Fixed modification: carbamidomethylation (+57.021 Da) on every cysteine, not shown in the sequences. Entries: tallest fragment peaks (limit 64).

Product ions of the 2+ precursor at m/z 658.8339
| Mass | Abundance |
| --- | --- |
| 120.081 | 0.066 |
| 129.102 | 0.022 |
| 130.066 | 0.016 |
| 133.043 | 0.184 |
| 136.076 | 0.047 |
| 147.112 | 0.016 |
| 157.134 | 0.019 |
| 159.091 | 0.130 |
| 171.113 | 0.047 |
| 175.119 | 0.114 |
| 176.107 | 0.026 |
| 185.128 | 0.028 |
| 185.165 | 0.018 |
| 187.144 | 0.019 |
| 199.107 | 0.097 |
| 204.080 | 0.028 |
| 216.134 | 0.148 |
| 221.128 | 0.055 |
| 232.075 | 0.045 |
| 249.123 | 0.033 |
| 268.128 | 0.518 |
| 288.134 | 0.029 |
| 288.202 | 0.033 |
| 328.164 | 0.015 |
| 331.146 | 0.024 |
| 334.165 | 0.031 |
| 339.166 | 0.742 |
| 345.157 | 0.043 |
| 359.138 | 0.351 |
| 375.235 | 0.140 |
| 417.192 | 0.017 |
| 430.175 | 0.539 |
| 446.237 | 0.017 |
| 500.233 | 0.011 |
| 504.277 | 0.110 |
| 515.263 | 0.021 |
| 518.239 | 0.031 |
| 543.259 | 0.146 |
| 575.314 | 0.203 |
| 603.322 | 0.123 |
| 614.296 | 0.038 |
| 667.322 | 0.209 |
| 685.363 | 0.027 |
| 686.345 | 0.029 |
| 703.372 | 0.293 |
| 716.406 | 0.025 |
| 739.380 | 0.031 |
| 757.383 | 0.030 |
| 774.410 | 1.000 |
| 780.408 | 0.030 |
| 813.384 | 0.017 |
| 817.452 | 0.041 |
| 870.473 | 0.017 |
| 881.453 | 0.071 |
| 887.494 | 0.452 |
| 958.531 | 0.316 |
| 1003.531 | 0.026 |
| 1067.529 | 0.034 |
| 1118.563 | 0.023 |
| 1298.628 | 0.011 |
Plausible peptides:
1. [Formyl]-GLCAIAQAESLR (confidence 90%)
PTMs: formylation on the N-terminus; Monoisotopic mass: 1315.6554 Da; Intensity explained: 63%; Backbone bonds with an ion: 10 of 11; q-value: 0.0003; Measured neutral mass: 1315.653 Da
Interpreted peaks:
133.043 imm C(cam)
157.134 internal AI-CO
171.113 a2
175.119 y1
185.128 internal AI
199.107 b2
204.080 internal CA-CO
232.075 internal CA
288.202 y2
331.146 a3
345.157 internal LCA
359.138 b3
375.235 y3
430.175 b4
504.277 y4
515.263 a5
543.259 b5
575.314 y5
614.296 b6
685.363 y6-H2O
686.345 y6-NH3
703.372 y6
757.383 y7-NH3
774.410 y7
813.384 b8
870.473 y8-NH3
887.494 y8
958.531 y9
1118.563 y10

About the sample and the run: The sample originates from Arabidopsis thaliana. Sample details: strain: Col-0; material: root; treatment: biotin 150 µM, 1 h; extract: streptavidin pull-down of biotinylated proteins. Digestion was done with trypsin. The mass spectrometer was Q Exactive HF. These are deconvoluted peaks, so an ion of higher charge, the precursor included, can appear at its 1+ m/z.